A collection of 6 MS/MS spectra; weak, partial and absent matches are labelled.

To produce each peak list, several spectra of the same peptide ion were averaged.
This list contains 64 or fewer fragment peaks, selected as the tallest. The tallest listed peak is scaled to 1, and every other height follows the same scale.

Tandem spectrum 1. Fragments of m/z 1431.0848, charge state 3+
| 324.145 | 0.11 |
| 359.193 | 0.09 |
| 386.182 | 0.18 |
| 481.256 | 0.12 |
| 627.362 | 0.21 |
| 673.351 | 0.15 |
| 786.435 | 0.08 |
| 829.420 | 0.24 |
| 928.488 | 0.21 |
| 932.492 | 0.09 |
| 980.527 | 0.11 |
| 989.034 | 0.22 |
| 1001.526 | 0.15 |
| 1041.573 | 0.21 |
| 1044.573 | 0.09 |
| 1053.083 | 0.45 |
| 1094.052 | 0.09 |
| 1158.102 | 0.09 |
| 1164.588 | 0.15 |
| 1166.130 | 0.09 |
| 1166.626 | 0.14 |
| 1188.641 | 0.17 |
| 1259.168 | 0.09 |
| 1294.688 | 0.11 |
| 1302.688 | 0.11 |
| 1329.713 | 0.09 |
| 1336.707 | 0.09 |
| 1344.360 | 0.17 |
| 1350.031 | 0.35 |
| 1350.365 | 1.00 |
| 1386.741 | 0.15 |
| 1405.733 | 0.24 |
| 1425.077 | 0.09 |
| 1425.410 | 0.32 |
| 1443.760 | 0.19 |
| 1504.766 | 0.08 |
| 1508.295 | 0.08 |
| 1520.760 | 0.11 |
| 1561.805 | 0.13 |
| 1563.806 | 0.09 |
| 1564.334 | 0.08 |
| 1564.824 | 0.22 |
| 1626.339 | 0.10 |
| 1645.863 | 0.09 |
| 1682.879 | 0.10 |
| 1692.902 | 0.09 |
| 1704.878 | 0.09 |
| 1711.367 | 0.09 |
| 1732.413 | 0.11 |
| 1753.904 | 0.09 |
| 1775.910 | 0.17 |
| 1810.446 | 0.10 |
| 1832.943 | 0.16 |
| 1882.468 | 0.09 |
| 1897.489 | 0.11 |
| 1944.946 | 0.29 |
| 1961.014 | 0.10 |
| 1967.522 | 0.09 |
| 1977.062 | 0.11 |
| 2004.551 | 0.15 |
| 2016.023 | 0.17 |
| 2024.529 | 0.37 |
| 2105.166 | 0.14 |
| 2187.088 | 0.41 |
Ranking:
1) HFTLKSDVLFNFNKATLKPEGQAALDQLYSQLSNLDPK: secure
Fragment annotation:
359.19  y3
386.18  b3
481.26  b4-H2O
627.36  b5
673.35  y6
786.44  y7
829.42  b7
928.49  b8
932.49  b16^2+
980.53  b17-NH3^2+
989.03  b17^2+
1001.53  y9
1041.57  b9
1044.57  b18-NH3^2+
1053.08  b18^2+
1094.05  y20^2+
1158.10  y21^2+
1164.59  y10
1166.13  b20^2+
1166.63  b20^2+ isotope
1188.64  b10
1302.69  b11
1329.71  b24^2+
1405.73  y12
1425.08  p-H2O^3+
1425.41  p-NH3^3+
1443.76  b26^2+
1520.76  y13
1563.81  b13
1564.33  b28^2+
1564.82  b28^2+ isotope
1645.86  b29^2+
1704.88  y15
1775.91  y16
1832.94  y33^2+
1961.01  y18
1977.06  b17
2016.02  b36-NH3^2+
2024.53  b36^2+
2105.17  b18
2187.09  y20

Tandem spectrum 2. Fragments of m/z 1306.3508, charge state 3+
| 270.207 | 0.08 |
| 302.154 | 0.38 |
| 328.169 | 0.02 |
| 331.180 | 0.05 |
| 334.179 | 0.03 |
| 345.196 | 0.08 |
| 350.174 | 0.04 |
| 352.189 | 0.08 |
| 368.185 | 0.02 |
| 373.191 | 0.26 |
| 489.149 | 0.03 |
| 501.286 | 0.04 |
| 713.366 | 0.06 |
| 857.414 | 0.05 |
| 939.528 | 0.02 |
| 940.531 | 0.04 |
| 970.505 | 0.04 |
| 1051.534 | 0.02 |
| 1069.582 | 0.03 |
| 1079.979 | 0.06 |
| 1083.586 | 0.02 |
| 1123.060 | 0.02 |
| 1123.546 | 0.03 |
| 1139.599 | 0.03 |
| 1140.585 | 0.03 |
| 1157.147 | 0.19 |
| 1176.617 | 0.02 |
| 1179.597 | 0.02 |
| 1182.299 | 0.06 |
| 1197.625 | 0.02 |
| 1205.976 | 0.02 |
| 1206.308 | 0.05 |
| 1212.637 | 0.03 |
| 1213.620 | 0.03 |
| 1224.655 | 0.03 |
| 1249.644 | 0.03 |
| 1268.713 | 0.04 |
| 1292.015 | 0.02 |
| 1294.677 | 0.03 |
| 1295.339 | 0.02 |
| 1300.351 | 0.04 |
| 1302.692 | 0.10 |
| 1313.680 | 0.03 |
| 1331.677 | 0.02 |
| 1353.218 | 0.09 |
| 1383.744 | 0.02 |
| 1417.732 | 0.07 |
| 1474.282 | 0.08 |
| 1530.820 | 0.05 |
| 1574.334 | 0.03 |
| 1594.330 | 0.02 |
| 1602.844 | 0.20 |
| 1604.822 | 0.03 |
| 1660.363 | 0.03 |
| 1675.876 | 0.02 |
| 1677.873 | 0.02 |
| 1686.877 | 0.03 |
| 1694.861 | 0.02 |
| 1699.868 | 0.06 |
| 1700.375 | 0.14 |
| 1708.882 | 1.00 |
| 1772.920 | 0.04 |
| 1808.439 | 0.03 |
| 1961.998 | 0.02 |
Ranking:
1) GLMAKPDGSIIETPITANFREGLNVLQYFISTHGAR: probable
Fragment annotation:
302.15  b3
331.18  int. MAK
345.20  a4
373.19  b4
501.29  b5
713.37  b7
857.41  b9
970.51  b10
1051.53  y9
1083.59  b11
1179.60  y10
1197.63  y21^2+
1205.98  y33^3+
1206.31  y33^3+ isotope
1212.64  b12
1249.64  y34^3+
1300.35  p-H2O^3+
1302.69  y23^2+
1313.68  b13
1353.22  y24^2+
1417.73  y25^2+
1474.28  y26^2+
1530.82  y27^2+
1574.33  y28^2+
1594.33  y29-NH3^2+
1602.84  y29^2+
1660.36  y30^2+
1675.88  y15
1677.87  b17-H2O
1699.87  y31-H2O^2+
1700.38  y31-NH3^2+
1708.88  y31^2+
1772.92  y32^2+
1808.44  y33^2+

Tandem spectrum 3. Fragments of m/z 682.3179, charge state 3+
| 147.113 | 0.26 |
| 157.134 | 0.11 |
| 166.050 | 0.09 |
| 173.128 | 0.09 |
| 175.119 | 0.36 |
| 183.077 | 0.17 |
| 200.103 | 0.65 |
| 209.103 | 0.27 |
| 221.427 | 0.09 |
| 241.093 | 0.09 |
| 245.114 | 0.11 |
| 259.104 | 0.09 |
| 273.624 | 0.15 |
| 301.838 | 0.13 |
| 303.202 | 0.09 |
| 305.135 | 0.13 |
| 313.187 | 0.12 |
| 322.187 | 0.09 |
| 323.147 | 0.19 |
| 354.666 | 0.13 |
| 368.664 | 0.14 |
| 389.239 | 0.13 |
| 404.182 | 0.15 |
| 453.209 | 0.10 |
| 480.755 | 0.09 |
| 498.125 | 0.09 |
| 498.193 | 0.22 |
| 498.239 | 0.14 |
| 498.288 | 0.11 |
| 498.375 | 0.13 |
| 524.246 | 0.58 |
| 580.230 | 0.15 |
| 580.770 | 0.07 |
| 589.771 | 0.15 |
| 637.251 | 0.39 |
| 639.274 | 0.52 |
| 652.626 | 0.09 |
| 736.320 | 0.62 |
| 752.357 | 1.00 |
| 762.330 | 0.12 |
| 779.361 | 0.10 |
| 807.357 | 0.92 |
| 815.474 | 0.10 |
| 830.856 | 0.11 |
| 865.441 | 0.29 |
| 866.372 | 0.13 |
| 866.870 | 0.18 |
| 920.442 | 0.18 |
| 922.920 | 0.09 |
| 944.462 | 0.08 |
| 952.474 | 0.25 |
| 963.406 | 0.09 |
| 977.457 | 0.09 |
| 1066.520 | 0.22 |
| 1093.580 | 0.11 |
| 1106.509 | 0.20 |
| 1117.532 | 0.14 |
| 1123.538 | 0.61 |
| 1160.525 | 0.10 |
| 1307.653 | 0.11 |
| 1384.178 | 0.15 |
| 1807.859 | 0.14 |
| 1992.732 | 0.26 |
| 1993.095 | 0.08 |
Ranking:
1) HAN(deam)PC(cam)GVAIGN(deam)SILDAYDR: probable
Fragment annotation:
175.12  y1
209.10  b2
453.21  y3
524.25  y4
639.27  y5
752.36  y6
865.44  y7
952.47  y8
1106.51  y10-H2O

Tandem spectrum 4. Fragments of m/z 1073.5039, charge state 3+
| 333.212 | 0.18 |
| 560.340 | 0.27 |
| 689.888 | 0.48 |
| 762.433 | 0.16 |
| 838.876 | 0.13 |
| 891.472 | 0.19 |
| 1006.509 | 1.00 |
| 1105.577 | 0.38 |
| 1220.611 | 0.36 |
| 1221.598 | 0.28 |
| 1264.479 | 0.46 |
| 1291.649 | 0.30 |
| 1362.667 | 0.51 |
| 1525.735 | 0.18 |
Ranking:
1) GNDTDTYALKDTNGNLYAADVN(deam)ETTGAVSVK: probable
Fragment annotation:
333.21  y3
560.34  y6
762.43  y8
838.88  b16-NH3^2+
891.47  y9
1006.51  y10
1105.58  y11
1220.61  y12
1221.60  y12 isotope
1291.65  y13
1362.67  y14
1525.74  y15

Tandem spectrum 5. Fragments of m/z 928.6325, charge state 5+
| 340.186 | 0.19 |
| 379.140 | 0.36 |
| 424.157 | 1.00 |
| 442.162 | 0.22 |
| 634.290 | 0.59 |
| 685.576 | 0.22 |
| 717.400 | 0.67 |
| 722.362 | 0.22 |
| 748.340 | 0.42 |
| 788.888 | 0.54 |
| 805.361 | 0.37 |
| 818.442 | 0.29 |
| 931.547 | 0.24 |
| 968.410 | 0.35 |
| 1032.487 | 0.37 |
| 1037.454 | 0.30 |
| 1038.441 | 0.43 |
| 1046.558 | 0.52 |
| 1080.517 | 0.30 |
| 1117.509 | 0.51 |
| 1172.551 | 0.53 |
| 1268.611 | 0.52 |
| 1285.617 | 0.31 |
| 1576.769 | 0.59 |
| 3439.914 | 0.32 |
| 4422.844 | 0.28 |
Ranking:
1) HGDNPLNGYSIC(cam)AFPDAADKQTPEIGYMPGHLTWYFGEELK: uncertain
Fragment annotation:
340.19  int. PEI
379.14  int. C(cam)AF
424.16  b4
634.29  b6
722.36  y6
748.34  b7
788.89  y13^2+
805.36  b8
968.41  b9
1037.45  b10-H2O
1038.44  b10-NH3
1172.55  y9
1268.61  y10-NH3
1285.62  y10
1576.77  y13

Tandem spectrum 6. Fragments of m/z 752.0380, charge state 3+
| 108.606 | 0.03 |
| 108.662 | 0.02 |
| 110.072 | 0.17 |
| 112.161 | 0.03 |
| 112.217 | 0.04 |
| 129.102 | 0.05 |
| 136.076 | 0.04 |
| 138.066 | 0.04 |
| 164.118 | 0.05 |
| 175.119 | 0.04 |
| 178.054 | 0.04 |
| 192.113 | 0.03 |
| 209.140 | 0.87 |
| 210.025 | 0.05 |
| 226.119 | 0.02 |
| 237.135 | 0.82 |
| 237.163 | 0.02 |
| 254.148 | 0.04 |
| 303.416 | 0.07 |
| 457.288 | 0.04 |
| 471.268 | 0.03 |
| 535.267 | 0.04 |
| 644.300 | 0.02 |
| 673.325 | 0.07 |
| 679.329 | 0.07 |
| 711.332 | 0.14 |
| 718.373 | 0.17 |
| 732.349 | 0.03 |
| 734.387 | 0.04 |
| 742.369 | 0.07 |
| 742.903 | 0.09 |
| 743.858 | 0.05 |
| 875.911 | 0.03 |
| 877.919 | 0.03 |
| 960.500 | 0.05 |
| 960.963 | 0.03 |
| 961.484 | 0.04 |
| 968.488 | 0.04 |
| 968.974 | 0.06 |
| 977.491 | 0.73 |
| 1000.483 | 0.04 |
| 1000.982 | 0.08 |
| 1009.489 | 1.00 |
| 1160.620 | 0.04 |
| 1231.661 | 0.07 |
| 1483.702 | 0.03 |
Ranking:
1) HVPGITLDGTGRTNGQDVNM(ox)R: probable
Fragment annotation:
110.07  imm. H
175.12  y1
209.14  a2
237.14  b2
254.15  int. VPG
471.27  y4-CH4SO
535.27  y4
673.33  y19^3+
679.33  y13-CH4SO^2+
711.33  y13^2+
875.91  y16^2+
960.96  y18^2+
977.49  y19-CH4SO^2+
1000.48  y19-H2O^2+
1000.98  y19-NH3^2+
1009.49  y19^2+

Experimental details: Sample: Escherichia coli. Fragmentation by HCD.